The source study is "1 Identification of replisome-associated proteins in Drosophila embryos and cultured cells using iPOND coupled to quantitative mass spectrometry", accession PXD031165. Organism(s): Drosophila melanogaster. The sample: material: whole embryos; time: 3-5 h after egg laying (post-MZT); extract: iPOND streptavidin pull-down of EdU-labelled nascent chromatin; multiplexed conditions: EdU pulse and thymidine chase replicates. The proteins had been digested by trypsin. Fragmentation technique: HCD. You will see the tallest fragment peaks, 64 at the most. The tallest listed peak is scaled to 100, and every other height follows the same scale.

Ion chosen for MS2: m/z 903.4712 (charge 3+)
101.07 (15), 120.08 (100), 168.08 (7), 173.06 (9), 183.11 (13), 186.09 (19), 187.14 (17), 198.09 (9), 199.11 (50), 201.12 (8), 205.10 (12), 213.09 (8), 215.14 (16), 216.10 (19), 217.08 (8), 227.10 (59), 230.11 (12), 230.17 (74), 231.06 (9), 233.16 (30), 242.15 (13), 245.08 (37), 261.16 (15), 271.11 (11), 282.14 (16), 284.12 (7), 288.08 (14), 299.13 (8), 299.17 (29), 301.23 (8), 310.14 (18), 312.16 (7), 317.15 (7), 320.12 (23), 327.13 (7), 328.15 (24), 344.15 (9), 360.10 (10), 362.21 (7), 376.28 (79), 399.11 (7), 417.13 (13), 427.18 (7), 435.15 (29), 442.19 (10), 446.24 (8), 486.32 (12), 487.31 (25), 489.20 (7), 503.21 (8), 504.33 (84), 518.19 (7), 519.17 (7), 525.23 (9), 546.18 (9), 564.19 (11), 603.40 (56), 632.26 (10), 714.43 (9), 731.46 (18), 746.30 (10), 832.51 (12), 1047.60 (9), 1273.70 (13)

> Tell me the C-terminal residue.
Lysine [K].

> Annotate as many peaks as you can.
120.08	imm F
504.33	y2
376.28	y1
230.17	cleaved tag
227.10	internal PE
603.40	y3
199.11	internal PE-CO
245.08	internal DE
233.16	internal IF-CO
435.15	b4
299.17	internal IQG
487.31	y2-NH3
328.15	internal PET
320.12	b3
216.10	internal TN
186.09	internal QG
731.46	y4
310.14	internal PET-H2O
187.14	internal TI-CO
215.14	internal TI
101.07	imm Q
261.16	internal IF
288.08	internal GDD
1273.70	y9
183.11	internal VT-H2O
417.13	internal GDDE
242.15	internal IQ
205.10	b2
832.51	y5
230.11	internal TQ
486.32	y2-H2O
564.19	b5
746.30	b7-H2O
442.19	internal PETN
360.10	internal DDE
1047.60	y7
546.18	b5-H2O
173.06	internal GD
231.06	internal DD
198.09	internal TN-H2O
344.15	internal DEV
714.43	y4-NH3
217.08	internal DE-CO
299.13	internal TNT-H2O
201.12	internal VT
446.24	internal FIQG
317.15	internal TNT
362.21	internal TIF

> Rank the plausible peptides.
- FGDDEVTIFIQGLPETNTQVQK(+229.16) [0.99]

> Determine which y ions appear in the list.
y1, y2, y3, y4, y5, y7 and y9.

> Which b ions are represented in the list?
b2, b3, b4 and b5.